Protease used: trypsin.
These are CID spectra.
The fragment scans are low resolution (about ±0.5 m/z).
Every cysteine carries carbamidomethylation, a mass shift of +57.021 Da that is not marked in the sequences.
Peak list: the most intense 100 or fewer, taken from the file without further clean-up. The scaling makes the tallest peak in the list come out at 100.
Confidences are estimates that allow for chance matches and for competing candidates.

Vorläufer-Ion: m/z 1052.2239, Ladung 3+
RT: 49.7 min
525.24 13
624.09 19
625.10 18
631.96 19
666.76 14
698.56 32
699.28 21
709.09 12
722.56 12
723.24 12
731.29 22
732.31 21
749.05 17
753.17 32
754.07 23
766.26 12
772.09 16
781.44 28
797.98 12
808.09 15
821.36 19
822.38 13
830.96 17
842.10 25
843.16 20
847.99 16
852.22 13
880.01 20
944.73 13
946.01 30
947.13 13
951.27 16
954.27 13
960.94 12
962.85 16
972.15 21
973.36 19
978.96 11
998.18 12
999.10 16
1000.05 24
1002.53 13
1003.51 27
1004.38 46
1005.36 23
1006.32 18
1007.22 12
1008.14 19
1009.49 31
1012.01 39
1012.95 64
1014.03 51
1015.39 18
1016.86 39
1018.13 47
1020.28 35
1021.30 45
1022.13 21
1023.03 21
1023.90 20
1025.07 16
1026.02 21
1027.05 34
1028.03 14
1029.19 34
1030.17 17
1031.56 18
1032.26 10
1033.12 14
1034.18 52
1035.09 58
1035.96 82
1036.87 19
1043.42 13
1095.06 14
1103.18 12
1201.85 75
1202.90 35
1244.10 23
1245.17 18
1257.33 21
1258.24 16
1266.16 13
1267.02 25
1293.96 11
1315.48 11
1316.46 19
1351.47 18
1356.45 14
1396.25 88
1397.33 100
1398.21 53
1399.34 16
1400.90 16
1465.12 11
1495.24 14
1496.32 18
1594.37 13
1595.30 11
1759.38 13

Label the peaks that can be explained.
| m/z | ion |
|---|---|
| 624.09 | b6 |
| 631.96 | y18^3+ |
| 666.76 | b14^2+ |
| 698.56 | y13^2+ |
| 731.29 | b15^2+ |
| 753.17 | b7 |
| 842.10 | y8 |
| 880.01 | b18^2+ |
| 951.27 | b9 |
| 1009.49 | y30^3+ or y20-H2O^2+ |
| 1018.13 | y20^2+ |
| 1201.85 | y24^2+ |
| 1266.16 | y25^2+ |
| 1315.48 | y26^2+ or b14-NH3 |
| 1396.25 | y13 |
| 1465.12 | y29^2+ |

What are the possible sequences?
KPEVAVEPTPAAAAEVVVPEAEKPAETPAEK (near certain)